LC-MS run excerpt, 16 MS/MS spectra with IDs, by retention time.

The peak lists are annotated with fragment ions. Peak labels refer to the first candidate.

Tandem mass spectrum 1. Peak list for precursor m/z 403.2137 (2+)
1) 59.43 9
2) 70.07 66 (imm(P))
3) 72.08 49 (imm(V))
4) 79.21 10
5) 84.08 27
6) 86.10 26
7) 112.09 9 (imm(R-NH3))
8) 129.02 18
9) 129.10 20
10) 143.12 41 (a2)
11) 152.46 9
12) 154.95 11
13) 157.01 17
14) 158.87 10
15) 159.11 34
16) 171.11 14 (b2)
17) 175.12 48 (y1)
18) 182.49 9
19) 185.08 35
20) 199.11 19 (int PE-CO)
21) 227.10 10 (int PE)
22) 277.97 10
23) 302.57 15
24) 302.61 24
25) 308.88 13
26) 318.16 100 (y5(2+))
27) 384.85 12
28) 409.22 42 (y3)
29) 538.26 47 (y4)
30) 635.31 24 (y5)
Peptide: VAPEYAR, 95%
Matched intensity: 60%; Backbone bonds with an ion: 4 of 6

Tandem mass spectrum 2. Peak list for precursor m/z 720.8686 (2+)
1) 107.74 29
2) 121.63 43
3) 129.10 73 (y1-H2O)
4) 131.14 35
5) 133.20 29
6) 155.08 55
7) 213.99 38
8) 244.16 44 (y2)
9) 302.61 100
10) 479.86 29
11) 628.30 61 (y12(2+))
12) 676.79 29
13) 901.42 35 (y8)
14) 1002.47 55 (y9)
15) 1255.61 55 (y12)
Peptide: GKPGVTVAQDDEPK, 90%
Matched intensity: 45%; Backbone bonds with an ion: 4 of 13

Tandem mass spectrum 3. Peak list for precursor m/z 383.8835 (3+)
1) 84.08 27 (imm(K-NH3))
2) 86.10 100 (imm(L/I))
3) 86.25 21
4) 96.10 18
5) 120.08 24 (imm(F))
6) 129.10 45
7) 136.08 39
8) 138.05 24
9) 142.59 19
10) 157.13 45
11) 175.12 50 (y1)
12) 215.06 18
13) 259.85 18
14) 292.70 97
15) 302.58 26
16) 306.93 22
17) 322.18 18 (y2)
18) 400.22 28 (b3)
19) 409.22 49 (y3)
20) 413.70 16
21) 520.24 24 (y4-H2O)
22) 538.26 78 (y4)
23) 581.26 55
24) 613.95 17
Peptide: KRDIVESFR, 99%
Matched intensity: 45%; Backbone bonds with an ion: 5 of 8

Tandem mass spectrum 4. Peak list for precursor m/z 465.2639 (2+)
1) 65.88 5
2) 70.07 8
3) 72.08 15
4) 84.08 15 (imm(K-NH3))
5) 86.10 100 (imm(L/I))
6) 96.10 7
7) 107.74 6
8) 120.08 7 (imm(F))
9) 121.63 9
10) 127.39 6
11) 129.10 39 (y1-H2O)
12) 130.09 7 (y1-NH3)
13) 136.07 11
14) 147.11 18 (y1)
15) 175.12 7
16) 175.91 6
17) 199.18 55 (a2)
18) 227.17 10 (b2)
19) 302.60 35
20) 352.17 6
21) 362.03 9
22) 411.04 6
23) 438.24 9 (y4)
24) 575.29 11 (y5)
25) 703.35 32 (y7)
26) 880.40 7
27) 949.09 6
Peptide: LIGAHGFSK, 99%
Matched intensity: 67%; Backbone bonds with an ion: 4 of 8

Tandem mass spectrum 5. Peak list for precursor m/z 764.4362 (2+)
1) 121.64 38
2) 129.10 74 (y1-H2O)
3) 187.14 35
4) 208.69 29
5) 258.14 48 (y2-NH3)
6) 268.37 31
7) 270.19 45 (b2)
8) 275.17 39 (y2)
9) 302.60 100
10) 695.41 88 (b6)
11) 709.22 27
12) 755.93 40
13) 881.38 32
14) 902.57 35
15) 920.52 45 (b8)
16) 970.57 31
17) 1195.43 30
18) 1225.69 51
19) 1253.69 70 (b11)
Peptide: LRPLSQPQFSVQK, 90%
Matched intensity: 46%; Backbone bonds with an ion: 4 of 12

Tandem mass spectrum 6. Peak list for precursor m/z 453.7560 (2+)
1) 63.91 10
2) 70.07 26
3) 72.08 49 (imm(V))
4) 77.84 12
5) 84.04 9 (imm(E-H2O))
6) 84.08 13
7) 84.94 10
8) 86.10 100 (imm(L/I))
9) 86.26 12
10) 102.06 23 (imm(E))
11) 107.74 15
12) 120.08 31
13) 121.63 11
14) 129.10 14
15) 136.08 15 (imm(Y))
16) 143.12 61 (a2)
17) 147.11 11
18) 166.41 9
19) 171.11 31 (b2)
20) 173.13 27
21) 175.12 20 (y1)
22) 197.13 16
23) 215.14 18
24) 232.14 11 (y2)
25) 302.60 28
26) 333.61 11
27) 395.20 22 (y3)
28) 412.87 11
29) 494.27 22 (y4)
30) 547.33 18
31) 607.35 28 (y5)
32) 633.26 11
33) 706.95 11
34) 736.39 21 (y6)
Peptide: GIEIVYGR, 99%
Matched intensity: 56%; Backbone bonds with an ion: 6 of 7

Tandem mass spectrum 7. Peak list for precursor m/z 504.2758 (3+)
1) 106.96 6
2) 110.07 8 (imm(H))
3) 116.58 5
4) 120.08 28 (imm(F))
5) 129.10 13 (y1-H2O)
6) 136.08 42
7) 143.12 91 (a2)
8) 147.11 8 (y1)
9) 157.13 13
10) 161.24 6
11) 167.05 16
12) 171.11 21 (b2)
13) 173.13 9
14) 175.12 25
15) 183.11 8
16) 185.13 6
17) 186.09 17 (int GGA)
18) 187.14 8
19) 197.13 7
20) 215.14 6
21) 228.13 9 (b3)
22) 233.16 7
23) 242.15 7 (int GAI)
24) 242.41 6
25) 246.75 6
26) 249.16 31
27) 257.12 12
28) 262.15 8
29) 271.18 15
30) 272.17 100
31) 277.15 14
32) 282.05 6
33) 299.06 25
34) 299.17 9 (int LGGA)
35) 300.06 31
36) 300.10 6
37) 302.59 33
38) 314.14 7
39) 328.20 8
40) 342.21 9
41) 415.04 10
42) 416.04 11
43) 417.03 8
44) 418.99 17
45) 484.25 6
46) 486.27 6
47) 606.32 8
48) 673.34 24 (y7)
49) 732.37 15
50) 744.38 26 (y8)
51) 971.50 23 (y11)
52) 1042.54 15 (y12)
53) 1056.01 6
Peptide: GLGGAIAGGLAGGFAGHK, 90%
Matched intensity: 34%; Backbone bonds with an ion: 7 of 17

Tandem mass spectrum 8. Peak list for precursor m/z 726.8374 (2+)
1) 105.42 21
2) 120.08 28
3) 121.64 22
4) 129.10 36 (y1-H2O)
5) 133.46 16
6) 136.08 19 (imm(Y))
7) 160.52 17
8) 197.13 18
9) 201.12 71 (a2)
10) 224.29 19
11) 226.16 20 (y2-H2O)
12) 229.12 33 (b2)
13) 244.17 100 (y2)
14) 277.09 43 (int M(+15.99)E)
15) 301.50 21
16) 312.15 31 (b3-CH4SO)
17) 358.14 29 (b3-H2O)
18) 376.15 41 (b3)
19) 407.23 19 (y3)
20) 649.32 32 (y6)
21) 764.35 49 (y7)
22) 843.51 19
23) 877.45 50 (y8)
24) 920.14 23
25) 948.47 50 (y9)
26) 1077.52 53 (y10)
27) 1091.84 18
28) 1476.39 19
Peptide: DLM(+15.99)EAIDNGAYPK, 99%
Matched intensity: 74%; Backbone bonds with an ion: 8 of 12

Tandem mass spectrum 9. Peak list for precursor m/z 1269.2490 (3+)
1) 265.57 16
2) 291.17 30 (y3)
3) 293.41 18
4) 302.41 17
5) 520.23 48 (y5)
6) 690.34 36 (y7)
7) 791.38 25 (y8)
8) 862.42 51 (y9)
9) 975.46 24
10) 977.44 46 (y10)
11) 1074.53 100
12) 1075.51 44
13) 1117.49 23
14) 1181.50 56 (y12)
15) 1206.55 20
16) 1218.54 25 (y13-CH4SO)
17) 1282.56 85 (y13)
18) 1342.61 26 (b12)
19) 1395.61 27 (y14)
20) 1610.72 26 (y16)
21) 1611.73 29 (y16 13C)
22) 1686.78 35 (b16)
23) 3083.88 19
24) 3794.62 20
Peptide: VPQTTRFEDGPNSTGVYM(+15.99)QASQLTGM(+15.99)DATGINDGSK, 90%
Matched intensity: 64%; Backbone bonds with an ion: 12 of 35

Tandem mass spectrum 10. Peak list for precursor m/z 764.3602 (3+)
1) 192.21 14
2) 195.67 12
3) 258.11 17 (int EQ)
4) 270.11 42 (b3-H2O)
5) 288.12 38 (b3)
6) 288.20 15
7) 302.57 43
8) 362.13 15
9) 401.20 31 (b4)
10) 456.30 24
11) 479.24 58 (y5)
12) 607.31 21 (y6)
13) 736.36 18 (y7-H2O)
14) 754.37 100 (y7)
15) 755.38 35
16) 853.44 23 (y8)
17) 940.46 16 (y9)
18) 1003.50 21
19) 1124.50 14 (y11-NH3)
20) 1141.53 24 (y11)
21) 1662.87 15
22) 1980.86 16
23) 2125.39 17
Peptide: ASEILEQESYSNSVFQSGTSK, 90%
Matched intensity: 64%; Backbone bonds with an ion: 8 of 20

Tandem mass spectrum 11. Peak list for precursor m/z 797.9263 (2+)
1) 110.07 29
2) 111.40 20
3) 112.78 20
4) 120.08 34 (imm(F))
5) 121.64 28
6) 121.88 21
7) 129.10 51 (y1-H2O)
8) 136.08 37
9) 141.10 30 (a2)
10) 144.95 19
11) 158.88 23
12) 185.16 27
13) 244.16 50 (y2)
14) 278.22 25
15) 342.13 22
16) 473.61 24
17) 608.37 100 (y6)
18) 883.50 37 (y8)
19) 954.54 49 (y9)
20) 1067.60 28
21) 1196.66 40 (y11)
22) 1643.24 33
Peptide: APTEELAFQPGPLPK, 90%
Matched intensity: 52%; Backbone bonds with an ion: 5 of 14

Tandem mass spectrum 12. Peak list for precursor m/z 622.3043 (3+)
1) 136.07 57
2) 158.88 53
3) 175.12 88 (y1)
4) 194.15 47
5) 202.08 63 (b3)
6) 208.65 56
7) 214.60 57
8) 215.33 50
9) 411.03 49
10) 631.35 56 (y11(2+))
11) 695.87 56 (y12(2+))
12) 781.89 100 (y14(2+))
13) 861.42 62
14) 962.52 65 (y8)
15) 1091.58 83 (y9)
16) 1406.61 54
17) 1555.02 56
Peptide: SGGTGDEGLEGEVKNFIR, 90%
Matched intensity: 49%; Backbone bonds with an ion: 7 of 17

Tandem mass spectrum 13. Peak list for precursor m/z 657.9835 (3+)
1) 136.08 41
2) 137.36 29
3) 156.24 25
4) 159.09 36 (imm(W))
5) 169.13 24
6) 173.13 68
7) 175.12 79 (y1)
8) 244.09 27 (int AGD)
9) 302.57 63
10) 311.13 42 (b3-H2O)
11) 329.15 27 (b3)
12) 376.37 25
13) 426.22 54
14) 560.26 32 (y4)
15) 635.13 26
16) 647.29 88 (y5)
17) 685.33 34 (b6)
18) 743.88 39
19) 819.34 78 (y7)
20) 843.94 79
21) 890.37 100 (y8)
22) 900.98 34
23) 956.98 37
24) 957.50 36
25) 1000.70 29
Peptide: EQAVWALGNIAGDSPQC(+57.02)R, 90%
Matched intensity: 47%; Backbone bonds with an ion: 7 of 17

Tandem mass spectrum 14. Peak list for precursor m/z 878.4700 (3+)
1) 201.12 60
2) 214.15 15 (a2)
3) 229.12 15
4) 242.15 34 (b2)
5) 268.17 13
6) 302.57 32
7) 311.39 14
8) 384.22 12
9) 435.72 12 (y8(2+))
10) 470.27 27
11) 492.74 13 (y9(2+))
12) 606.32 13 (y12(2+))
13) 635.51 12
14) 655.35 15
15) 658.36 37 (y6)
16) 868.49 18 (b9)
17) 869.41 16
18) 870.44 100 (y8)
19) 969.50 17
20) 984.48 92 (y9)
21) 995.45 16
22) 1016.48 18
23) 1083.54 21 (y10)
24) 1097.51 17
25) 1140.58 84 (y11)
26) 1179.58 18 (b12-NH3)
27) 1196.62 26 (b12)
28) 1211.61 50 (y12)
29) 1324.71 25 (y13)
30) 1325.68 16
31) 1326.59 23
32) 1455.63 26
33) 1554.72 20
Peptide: QLVAATGLNAEQILAGVNPDNQAAVR, 90%
Matched intensity: 60%; Backbone bonds with an ion: 10 of 25

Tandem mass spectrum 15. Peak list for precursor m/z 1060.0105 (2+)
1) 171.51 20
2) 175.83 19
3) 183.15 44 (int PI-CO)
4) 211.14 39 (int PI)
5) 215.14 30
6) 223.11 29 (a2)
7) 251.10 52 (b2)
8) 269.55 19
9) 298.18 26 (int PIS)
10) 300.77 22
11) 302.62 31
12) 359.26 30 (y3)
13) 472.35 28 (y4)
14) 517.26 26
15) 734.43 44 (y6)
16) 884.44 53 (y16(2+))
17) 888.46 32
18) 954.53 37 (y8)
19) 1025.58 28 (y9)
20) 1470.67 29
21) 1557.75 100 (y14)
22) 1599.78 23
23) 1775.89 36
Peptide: SYTPISSDNEAGYFDLLVK, 90%
Matched intensity: 64%; Backbone bonds with an ion: 8 of 18

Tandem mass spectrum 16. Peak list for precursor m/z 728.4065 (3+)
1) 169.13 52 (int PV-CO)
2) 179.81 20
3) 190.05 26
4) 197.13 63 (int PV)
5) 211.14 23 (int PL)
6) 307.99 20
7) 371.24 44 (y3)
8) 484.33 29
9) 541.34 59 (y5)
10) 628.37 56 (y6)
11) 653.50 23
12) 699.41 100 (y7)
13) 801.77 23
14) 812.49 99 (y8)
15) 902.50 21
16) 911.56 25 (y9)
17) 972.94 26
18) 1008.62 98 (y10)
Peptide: STIDFNISSPLPVIASGLPVR, 90%
Matched intensity: 77%; Backbone bonds with an ion: 7 of 20

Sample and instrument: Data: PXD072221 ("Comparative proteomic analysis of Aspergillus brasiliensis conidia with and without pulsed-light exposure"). The sample was prepared from Aspergillus brasiliensis CBS 101740. Recorded for this sample: strain: CBS 101740; material: conidia; treatment: untreated control; dose: 0 J/cm2. The proteins were cleaved with trypsin. The instrument used was Q Exactive HF.